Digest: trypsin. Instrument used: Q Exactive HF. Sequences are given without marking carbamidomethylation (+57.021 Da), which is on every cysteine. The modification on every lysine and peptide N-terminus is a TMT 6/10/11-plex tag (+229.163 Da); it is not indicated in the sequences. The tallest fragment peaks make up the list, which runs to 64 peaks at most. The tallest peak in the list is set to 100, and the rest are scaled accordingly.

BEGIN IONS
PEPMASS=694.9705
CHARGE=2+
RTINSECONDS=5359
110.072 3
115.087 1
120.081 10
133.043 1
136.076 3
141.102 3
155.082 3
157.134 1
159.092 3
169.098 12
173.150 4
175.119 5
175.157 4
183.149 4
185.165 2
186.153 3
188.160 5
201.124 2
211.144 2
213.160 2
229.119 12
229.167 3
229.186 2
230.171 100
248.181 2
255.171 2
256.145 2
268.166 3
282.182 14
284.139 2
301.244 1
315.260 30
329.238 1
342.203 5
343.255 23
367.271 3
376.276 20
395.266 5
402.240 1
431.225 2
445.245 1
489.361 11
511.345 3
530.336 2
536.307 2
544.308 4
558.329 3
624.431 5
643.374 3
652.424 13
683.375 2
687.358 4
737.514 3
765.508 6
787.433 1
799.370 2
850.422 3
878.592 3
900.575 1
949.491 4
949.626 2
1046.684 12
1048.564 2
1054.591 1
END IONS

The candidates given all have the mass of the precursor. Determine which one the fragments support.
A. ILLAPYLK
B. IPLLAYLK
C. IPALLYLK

The peptide is IPALLYLK (C). Count of matched b and y ions: 7 for A, 8 for B and 12 for C.

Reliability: 0.99
Peak assignments: {"immonium Y": 136.076, "whole tag": 230.171, "internal PAL": 282.182, "a1": 315.260, "b1": 343.255, "y1": 376.276, "internal PALL": 395.266, "y2": 489.361, "b3": 511.345, "internal PALLY": 558.329, "b4": 624.431, "y3": 652.424, "b5": 737.514, "y4": 765.508, "y5": 878.592, "b6": 900.575, "y6": 949.626, "y7": 1046.684}